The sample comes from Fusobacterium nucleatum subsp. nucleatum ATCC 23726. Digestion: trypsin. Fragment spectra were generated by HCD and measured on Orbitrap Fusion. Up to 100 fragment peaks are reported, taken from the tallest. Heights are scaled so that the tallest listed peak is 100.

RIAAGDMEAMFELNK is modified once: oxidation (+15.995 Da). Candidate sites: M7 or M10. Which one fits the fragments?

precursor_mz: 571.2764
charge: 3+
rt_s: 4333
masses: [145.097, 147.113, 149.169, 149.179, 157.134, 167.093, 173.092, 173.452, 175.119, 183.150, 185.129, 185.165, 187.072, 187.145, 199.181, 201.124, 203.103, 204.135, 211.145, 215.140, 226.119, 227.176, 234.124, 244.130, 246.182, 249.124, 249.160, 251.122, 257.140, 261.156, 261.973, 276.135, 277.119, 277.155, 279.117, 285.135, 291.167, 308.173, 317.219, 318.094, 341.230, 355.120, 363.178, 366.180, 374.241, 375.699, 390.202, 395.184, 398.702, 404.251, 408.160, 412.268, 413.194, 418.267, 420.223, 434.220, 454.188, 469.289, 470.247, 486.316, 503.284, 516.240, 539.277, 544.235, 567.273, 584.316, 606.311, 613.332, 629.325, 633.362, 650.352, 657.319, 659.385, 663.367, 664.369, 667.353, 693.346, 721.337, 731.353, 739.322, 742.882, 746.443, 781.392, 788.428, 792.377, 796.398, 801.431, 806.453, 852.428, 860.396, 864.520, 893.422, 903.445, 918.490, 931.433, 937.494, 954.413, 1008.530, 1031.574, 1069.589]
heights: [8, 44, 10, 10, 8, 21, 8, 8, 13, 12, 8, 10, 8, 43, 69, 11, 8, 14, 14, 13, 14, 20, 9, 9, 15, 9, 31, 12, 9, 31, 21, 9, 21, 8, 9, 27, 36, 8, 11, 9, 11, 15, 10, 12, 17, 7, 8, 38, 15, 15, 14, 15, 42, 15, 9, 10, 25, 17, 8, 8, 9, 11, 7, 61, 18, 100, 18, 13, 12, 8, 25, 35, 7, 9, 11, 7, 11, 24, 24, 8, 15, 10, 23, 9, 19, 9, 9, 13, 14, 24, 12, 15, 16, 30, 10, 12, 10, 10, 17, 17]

M7 is the modified position, so the peptide reads RIAAGDM[+15.9949]EAMFELNK. Placement on M7 fits b7 at 731.353, y6 at 781.392 and b8 at 860.396; placement on M10 does not.

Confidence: 0.99
Peaks accounted for: [(147.113, "y1"), (244.130, "y2-NH3"), (261.156, "y2"), (341.230, "b3"), (366.180, "b7^2"), (374.241, "y3"), (390.202, "int FEL"), (408.160, "int MFE"), (412.268, "b4"), (469.289, "b5"), (503.284, "y4"), (584.316, "b6"), (650.352, "y5"), (667.353, "b7-CH4SO"), (731.353, "b7"), (781.392, "y6"), (796.398, "b8-CH4SO"), (852.428, "y7"), (860.396, "b8"), (931.433, "b9")]